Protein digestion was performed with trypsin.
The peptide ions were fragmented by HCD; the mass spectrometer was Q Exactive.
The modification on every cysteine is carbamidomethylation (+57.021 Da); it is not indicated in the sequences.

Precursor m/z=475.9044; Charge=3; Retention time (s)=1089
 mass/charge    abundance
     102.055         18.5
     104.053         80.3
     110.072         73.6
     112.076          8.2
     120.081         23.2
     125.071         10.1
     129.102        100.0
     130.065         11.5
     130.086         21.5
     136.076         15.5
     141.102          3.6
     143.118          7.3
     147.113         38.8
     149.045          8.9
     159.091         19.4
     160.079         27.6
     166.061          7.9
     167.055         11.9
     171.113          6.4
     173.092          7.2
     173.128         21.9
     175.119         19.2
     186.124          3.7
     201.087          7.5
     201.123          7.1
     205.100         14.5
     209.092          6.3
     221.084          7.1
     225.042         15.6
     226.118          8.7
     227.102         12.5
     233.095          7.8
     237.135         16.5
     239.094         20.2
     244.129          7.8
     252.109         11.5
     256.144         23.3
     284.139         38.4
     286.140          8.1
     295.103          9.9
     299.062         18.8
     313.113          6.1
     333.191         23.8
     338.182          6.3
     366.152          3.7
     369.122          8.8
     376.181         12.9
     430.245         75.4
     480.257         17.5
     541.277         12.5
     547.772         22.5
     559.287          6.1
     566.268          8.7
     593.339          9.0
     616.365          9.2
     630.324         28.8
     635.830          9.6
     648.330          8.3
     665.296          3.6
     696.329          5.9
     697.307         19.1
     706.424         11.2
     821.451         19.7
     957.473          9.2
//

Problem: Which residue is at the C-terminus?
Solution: The residue is lysine (K).

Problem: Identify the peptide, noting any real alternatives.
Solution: MTVHNNVAEPWK (almost certain)

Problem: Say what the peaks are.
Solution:
* 129.102 = y1-H2O
* 104.053 = Imm-M
* 430.245 = y3
* 110.072 = Imm-H
* 147.113 = y1
* 284.139 = int PW
* 630.324 = y5
* 333.191 = y2
* 256.144 = int PW-CO
* 547.772 = y9++
* 173.128 = int TV-CO
* 130.086 = y1-NH3
* 159.091 = Imm-W
* 697.307 = b6
* 102.055 = Imm-E
* 237.135 = int VH
* 205.100 = a2
* 227.102 = int EP
* 541.277 = y4-H2O
* 252.109 = int HN
* 957.473 = y8
* 233.095 = b2
* 201.087 = int AE
* 143.118 = int VA-CO
* 173.092 = int AE-CO
* 201.123 = int TV
* 171.113 = int VA
* 338.182 = int TVH
* 209.092 = int EP-H2O
* 559.287 = y4
* 366.152 = int HNN

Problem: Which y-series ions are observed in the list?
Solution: y1, y2, y3, y4, y5, y8 and y9.

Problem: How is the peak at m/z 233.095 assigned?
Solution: Identity of m/z 233.095: b2 - the first 2 residues (MT), charge 1+.

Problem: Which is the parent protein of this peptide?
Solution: Glucose-1-phosphate cytidylyltransferase (rfbF, C7G9D9), residues 84 to 95.

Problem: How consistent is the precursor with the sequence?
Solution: By calculation the m/z is 475.9030, which means an error of +3.0 ppm.